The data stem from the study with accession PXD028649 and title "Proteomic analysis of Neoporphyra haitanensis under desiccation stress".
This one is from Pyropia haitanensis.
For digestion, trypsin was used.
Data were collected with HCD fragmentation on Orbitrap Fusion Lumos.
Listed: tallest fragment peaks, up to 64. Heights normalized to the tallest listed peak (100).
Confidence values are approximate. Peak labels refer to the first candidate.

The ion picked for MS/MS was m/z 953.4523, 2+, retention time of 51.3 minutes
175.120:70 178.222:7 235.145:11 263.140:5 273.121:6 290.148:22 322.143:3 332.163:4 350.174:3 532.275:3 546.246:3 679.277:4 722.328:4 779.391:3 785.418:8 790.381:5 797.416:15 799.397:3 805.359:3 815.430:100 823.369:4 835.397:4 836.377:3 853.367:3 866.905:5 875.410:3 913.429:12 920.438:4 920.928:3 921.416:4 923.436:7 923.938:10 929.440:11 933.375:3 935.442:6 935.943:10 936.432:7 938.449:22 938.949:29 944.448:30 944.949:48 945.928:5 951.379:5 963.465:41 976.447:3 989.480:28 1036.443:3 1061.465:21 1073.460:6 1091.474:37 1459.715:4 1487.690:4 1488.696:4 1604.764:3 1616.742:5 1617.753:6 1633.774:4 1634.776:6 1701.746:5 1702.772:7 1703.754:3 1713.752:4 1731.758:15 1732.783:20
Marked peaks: nothing assigned
Putative IDs: no confident match
Neutral mass: 1904.890 Da